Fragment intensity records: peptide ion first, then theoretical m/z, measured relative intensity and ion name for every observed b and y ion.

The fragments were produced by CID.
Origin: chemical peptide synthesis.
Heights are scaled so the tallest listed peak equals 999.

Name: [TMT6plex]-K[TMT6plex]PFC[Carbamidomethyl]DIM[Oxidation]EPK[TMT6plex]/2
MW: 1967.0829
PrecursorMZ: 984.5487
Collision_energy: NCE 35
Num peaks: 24
376.276 80 y1
473.328 999 y2
489.262 10 y6^2
553.807 30 b5^2
587.428 899 b1
602.371 90 y3
610.349 10 b6^2
642.812 10 y8^2
684.481 30 b2
691.338 20 y9^2
748.388 50 b8^2
749.406 70 y4
796.914 60 b9^2
831.549 60 b3
862.491 420 y5
991.580 10 b4
1106.607 729 b5
1137.548 30 y7
1219.691 140 b6
1284.617 10 y8
1366.726 90 b7
1381.669 759 y9
1495.769 559 b8
1592.822 30 b9

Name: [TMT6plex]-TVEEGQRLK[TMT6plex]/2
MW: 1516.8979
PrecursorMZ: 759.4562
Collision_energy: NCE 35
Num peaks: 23
331.218 333 b1
376.276 766 y1
387.263 100 y4^2
415.774 366 y5^2
430.286 566 b2
480.295 400 y6^2
489.360 300 y2
515.280 500 b7^2
544.817 166 y7^2
559.329 899 b3
571.822 266 b8^2
594.351 166 y8^2
645.461 400 y3
688.371 999 b4
745.393 866 b5
773.519 133 y4
830.541 999 y5
873.452 133 b6
959.584 633 y6
1029.553 266 b7
1088.626 366 y7
1142.637 333 b8
1187.695 266 y8

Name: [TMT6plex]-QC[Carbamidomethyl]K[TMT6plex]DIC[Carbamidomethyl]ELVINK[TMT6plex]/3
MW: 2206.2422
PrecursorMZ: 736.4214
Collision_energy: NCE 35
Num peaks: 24
358.229 35 b1
376.276 118 y1
438.262 35 b3^2
490.319 364 y2
495.776 917 b4^2
518.259 35 b2
552.318 188 b5^2
603.403 623 y3
609.360 24 y8^2
632.333 200 b6^2
696.854 670 b7^2
702.471 317 y4
753.396 858 b8^2
802.931 999 b9^2
815.555 141 y5
845.502 24 y10^2
859.473 400 b10^2
916.494 153 b11^2
925.518 118 y11^2
944.598 47 y6
990.544 47 b4
1103.628 24 b5
1104.628 71 y7
1217.713 141 y8

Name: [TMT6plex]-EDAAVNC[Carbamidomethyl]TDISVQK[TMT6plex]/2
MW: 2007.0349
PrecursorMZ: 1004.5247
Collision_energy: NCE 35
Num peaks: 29
359.213 141 b1
376.276 373 y1
474.240 919 b2
504.334 404 y2
545.277 404 b3
603.403 161 y3
616.314 757 b4
647.337 10 y9^2
690.435 555 y4
715.382 646 b5
732.390 40 y11^2
803.519 999 y5
825.422 20 y13^2
829.425 282 b6
918.546 212 y6
989.456 182 b7
1019.593 172 y7
1090.504 91 b8
1179.624 293 y8
1205.531 969 b9
1293.667 717 y9
1318.615 293 b10
1392.735 262 y10
1405.647 121 b11
1463.773 212 y11
1504.715 121 b12
1534.810 535 y12
1632.774 232 b13
1649.837 141 y13

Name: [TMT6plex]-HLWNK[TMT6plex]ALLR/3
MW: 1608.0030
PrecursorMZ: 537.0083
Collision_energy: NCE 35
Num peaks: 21
175.119 200 y1
288.203 40 y2
333.700 70 b3^2
367.229 280 b1
390.721 80 b4^2
401.287 50 y3
415.295 70 y5^2
472.324 190 y4
480.313 220 b2
565.356 340 y7^2
569.350 160 b5^2
604.869 509 b6^2
621.898 719 y8^2
661.411 999 b7^2
666.393 40 b3
717.953 719 b8^2
780.435 30 b4
829.582 10 y5
943.625 40 y6
1129.704 20 y7
1242.788 20 y8

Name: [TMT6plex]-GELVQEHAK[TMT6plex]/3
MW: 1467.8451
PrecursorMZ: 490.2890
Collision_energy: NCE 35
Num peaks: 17
292.690 380 y3^2
357.211 60 y4^2
376.276 500 y1
416.234 80 b2
421.240 30 y5^2
447.313 999 y2
470.774 30 y6^2
511.777 549 b7^2
527.316 50 y7^2
529.318 330 b3
547.296 230 b8^2
584.372 340 y3
628.387 420 b4
713.414 110 y4
756.445 230 b5
841.473 20 y5
885.488 340 b6

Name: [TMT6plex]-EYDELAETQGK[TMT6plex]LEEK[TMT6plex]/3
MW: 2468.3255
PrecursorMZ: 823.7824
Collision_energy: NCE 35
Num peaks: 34
359.213 170 b1
376.276 230 y1
505.318 240 y2
522.276 90 b2
552.855 80 y5^2
581.366 190 y6^2
634.361 200 y3
637.303 999 b3
645.395 120 y7^2
695.919 679 y8^2
747.445 290 y4
760.440 180 y9^2
766.346 360 b4
795.959 340 y10^2
852.501 250 y11^2
861.951 300 b11^2
879.430 240 b5
917.022 779 y12^2
918.493 160 b12^2
950.467 240 b6
974.536 140 y13^2
983.014 340 b13^2
1047.536 340 b14^2
1056.067 629 y14^2
1079.509 370 b7
1104.703 40 y5
1161.724 170 y6
1180.557 70 b8
1289.783 30 y7
1308.616 60 b9
1365.637 50 b10
1390.831 50 y8
1519.873 30 y9
1590.910 20 y10

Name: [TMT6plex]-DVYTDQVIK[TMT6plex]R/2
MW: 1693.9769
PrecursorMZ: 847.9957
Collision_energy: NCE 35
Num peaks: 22
345.197 200 b1
436.798 190 y5^2
444.266 140 b2
532.377 60 y2
544.835 30 y7^2
607.329 120 b3
626.367 40 y8^2
645.461 70 y3
675.901 799 y9^2
708.377 60 b4
744.529 50 y4
760.940 240 b9^2
823.404 999 b5
872.588 779 y5
951.462 70 b6
987.615 80 y6
1050.531 80 b7
1088.662 140 y7
1163.615 60 b8
1251.726 190 y8
1350.794 150 y9
1520.872 120 b9

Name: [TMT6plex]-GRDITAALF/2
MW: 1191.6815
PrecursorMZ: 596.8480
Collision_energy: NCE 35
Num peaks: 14
279.170 100 y2
336.206 10 b4^2
386.729 130 b5^2
421.245 10 y4
422.248 190 b6^2
443.293 10 b2
457.766 599 b7^2
514.309 999 b8^2
558.320 150 b3
635.376 20 y6
772.451 30 b5
843.489 40 b6
914.526 210 b7
1027.610 50 b8